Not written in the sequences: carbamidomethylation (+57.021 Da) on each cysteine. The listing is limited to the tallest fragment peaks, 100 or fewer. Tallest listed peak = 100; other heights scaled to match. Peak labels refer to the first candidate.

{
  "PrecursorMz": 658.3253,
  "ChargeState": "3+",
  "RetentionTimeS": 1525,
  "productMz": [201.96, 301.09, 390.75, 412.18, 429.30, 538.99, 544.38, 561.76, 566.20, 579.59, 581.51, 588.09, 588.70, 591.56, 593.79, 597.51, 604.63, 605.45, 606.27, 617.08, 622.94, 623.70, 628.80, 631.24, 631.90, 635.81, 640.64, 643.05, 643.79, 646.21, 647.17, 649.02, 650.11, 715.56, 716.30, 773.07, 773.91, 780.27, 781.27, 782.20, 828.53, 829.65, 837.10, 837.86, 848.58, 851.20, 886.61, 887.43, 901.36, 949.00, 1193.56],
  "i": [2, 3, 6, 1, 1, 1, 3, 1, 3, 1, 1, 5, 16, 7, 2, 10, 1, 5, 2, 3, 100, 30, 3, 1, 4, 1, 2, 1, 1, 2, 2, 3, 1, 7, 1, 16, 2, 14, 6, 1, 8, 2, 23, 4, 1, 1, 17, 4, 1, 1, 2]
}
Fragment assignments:
ion	m/z
y7+	780.27
y11++	593.79
y14++ +GSV	715.56
y15++ +D	773.07
y16++ +Q	837.10
y17++ +V	886.61
y17+++	591.56
b2+ +SN	201.96
b3+ +V	301.09
b12+	1193.56
b12++	597.51
b12-NH3++ or b12-H2O++	588.70
y7+ isotope	781.27
Candidates:
1. SNVQDGSVVHVAPGGYCVK | 0.99
Chemical formula: C84H133N25O28S
Calculated monoisotopic mass: 1971.9473 Da
Share of listed intensity explained: 37%
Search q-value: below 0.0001
Order taken from the database: S1-N2, G6-V8, V9-A12, P13-K19

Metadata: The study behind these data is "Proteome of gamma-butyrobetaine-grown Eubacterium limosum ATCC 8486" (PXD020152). In terms of species, the sample is from Eubacterium limosum. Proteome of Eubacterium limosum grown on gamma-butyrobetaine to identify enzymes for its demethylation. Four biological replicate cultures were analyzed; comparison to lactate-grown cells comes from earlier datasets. Conditions of this sample: strain: ATCC 8486; genome: CP019962.1; material: cells; treatment: gamma-butyrobetaine as growth substrate; dose: 50 mM; medium: defined anaerobic low salt medium. The protease used was trypsin. The spectra were recorded on Orbitrap Fusion. Expect fragment mass errors of up to 0.5 m/z.